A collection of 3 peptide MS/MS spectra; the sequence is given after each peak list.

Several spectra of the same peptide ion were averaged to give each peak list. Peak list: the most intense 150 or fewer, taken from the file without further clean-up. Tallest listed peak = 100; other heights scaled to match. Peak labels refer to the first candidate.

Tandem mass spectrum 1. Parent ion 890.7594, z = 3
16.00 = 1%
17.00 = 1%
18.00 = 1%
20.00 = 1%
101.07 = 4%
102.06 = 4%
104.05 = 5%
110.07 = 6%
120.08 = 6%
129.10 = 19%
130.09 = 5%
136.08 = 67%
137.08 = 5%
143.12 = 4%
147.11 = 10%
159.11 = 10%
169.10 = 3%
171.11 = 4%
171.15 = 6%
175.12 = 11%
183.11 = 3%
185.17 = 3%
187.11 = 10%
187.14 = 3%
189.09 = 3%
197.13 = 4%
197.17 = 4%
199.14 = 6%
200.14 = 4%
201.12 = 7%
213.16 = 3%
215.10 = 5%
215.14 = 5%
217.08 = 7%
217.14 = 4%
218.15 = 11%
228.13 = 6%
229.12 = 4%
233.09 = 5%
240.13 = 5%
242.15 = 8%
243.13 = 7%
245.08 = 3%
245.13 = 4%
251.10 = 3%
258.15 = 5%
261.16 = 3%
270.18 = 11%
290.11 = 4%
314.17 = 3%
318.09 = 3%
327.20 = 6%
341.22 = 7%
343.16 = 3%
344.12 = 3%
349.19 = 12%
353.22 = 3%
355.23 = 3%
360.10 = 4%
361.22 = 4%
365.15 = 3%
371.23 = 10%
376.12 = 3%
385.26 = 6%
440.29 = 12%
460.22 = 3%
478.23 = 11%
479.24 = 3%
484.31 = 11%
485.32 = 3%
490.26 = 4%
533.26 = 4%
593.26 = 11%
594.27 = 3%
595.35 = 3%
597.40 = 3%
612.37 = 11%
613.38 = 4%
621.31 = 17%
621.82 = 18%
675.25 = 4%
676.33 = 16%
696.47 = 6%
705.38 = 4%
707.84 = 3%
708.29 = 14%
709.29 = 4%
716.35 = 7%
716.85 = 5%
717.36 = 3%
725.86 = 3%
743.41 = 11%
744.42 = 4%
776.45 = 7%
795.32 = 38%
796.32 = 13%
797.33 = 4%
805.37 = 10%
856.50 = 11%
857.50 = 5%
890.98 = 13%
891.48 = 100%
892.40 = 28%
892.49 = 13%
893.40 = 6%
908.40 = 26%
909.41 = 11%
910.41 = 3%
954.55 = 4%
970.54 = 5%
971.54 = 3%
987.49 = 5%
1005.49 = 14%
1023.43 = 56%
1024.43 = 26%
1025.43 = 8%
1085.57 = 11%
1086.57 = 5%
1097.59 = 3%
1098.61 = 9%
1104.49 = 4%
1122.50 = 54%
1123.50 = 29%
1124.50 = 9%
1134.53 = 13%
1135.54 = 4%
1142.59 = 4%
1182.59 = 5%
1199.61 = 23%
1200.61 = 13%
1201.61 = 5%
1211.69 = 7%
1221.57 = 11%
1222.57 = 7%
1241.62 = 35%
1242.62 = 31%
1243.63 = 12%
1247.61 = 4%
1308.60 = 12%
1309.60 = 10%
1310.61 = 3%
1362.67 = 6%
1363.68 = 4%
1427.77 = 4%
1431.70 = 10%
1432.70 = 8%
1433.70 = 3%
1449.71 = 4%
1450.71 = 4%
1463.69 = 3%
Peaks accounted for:
ion	m/z
y_1	147.11
y_2	218.15
y_3	349.19
y_4	478.23
y_5	593.26
y_6	708.29
y_7	795.32
y_8	908.40
y_9	1023.43
y_10	1122.50
y_11	1221.57
y_12	1308.60
b_2	258.15
b_3	371.23
b_4	484.31
b_5	612.37
b_6	743.41
b_7	856.50
b_8	970.54
b_9	1085.57
b_10	1142.59
b_11	1199.61
b_12	1362.67
b_13	1449.71
y_1-18	129.10
y_1-17	130.09
y_2-18	200.14
y_2-17	201.12
y_4-18	460.22
y_10-18	1104.49
b_2-18	240.13
b_3-18	353.22
b_5-17	595.35
b_11-17	1182.59
b_13-18	1431.70
b_13-18^2	716.35
internal SV-28	159.11
internal SV-18	169.10
internal VV-28	171.15
internal SV	187.11
internal VV	199.14
internal VD	215.10
internal EI-28	215.14
internal DE-28	217.08
internal ML-28	217.14
internal LN	228.13
internal DL	229.12
internal YS-18	233.09
internal LQ	242.15
internal EI	243.13
internal DE	245.08
internal ML	245.13
internal YS	251.10
internal VVD	314.17
internal SDD	318.09
internal LND	343.16
internal NDGG	344.12
internal ILQ	355.23
internal DDE	360.10
internal GGYS	365.15
internal DEM	376.12
Q immonium	101.07
E immonium	102.06
M immonium	104.05
Y immonium	136.08
Y immonium 13C	137.08
y_4 13C	479.24
b_4 13C	485.32
y_5 13C	594.27
b_5 13C	613.38
y_6 13C	709.29
b_13-18^2 13C	716.85
b_13-18^2 13C2	717.36
b_6 13C	744.42
y_7 13C	796.32
y_7 13C2	797.33
b_7 13C	857.50
y_8 13C	909.41
y_8 13C2	910.41
b_8 13C	971.54
y_9 13C	1024.43
y_9 13C2	1025.43
b_9 13C	1086.57
y_10 13C	1123.50
y_10 13C2	1124.50
b_11 13C	1200.61
b_11 13C2	1201.61
y_11 13C	1222.57
y_12 13C	1309.60
y_12 13C2	1310.61
b_12 13C	1363.68
b_13-18 13C	1432.70
b_13-18 13C2	1433.70
b_13 13C	1450.71
Call: KEILQMLNDGGYSVVDLSDDEMAK
ID confidence: 0.99
Calculated monoisotopic mass: 2669.2564 Da
Species: Escherichia coli
Residues whose order the peaks leave open: K1-E2

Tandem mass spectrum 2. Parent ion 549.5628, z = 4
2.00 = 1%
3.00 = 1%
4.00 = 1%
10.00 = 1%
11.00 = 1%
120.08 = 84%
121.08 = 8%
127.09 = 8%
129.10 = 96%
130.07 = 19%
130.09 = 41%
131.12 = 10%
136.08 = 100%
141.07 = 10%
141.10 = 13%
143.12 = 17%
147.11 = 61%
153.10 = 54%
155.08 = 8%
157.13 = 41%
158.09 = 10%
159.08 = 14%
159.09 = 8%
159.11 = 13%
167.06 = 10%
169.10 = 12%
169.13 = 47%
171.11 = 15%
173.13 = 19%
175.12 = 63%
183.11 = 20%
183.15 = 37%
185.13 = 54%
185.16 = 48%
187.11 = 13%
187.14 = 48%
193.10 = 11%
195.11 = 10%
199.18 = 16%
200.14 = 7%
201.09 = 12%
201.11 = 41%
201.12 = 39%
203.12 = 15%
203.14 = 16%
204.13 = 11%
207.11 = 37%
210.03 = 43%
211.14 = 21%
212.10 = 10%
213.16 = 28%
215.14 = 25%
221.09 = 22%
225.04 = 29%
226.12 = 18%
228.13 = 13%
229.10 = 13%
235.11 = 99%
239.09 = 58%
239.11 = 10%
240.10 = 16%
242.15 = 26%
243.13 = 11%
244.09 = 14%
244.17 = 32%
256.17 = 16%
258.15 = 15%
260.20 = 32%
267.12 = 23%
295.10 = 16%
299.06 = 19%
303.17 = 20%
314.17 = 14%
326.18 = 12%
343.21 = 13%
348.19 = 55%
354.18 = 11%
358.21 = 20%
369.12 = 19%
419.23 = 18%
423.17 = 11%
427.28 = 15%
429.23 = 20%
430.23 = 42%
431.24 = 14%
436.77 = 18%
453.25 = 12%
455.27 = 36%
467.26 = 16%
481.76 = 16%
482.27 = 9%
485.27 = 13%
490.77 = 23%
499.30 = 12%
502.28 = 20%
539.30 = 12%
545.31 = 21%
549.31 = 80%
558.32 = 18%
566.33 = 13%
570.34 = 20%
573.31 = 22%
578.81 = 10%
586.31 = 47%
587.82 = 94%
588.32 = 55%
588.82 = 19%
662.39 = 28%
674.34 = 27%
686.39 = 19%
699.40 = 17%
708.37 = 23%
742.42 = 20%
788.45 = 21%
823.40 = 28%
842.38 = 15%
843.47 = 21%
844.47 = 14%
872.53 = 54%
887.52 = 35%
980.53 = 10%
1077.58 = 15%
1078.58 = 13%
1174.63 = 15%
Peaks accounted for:
ion	m/z
y_1	175.12
y_3	343.21
y_5	499.30
y_6	570.34
y_8	742.42
y_9	843.47
y_10	980.53
y_10^2	490.77
y_11	1077.58
y_11^2	539.30
y_12	1174.63
y_12^2	587.82
b_2	171.11
b_3	242.15
b_6	485.27
y_1-17	158.09
y_3-17	326.18
y_10-18^2	481.76
y_12-18^2	578.81
b_2-18	153.10
b_6-18	467.26
b_7-18	566.33
a_2	143.12
p-17^4	545.31
y_10-18^2 13C	482.27
y_12^2 13C	588.32
y_12^2 13C2	588.82
y_9 13C	844.47
y_11 13C	1078.58
Call: IGAGSVVLQPVPPHTTAAGVPAR
ID confidence: 0.99
Calculated monoisotopic mass: 2194.2222 Da
Species: Escherichia coli
Residues whose order the peaks leave open: I1-G2, G4-V6, V7-V11, T16-A17, G19-V20, P21-A22

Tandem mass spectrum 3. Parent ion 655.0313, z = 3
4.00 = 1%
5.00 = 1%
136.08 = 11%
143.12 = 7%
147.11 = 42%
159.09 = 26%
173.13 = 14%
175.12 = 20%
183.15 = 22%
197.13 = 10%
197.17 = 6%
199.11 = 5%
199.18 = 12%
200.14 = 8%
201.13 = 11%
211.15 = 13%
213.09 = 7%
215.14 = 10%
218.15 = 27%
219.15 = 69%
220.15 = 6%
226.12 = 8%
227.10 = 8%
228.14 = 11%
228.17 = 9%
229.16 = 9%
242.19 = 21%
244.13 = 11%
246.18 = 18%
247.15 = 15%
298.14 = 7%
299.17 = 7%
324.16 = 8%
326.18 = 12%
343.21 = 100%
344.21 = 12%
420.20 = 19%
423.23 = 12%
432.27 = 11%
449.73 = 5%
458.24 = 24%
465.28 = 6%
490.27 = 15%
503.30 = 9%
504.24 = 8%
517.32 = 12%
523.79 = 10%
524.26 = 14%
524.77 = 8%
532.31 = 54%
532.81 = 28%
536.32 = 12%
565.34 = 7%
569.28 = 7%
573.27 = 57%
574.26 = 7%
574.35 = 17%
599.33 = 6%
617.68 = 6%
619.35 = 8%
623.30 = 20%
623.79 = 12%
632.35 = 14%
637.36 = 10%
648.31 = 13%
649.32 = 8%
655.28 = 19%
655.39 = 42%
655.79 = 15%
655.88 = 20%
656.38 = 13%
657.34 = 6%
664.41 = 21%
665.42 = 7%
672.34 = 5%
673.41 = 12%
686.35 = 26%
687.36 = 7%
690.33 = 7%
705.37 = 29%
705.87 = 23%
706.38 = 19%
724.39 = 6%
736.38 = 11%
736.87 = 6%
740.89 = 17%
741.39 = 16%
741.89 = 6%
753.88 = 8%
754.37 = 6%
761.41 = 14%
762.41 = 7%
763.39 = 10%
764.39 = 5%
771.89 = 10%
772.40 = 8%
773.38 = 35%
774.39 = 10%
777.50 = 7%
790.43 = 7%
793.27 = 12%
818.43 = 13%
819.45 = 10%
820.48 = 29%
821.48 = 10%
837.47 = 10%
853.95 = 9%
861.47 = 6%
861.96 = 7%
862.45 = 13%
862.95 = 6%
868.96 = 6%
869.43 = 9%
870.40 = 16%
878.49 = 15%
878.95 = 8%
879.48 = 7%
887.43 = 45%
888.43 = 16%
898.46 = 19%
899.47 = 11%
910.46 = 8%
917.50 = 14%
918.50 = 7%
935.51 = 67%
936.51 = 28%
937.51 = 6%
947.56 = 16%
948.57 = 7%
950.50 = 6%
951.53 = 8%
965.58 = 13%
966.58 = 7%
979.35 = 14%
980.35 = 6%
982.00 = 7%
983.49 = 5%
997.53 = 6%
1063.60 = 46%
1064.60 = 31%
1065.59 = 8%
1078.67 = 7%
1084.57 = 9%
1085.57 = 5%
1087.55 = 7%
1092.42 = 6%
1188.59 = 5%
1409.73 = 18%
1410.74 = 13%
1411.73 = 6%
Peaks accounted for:
ion	m/z
y_1	175.12
y_4	420.20
y_6	648.31
y_7	761.41
y_8	898.46
y_8^2	449.73
y_9	997.53
y_10	1084.57
y_11^2	599.33
y_13	1409.73
y_13^2	705.37
y_14^2	740.89
y_15^2	790.43
y_17^2	861.47
b_2	242.19
y_9-18^2	490.27
y_6 13C	649.32
y_13^2 13C	705.87
y_13^2 13C2	706.38
y_14^2 13C	741.39
y_14^2 13C2	741.89
y_7 13C	762.41
y_17^2 13C	861.96
y_17^2 13C2	862.45
y_17^2 13C3	862.95
y_8 13C	899.47
y_10 13C	1085.57
y_13 13C	1410.74
y_13 13C2	1411.73
Call: IKAAVAPDLSVHLLDGMGR
ID confidence: 0.90
Calculated monoisotopic mass: 1962.0721 Da
Residues whose order the peaks leave open: I1-K2, P7-D8, L14-D15, G16-G18

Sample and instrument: The sample was sourced from Escherichia coli. The experiment used HCD for fragmentation.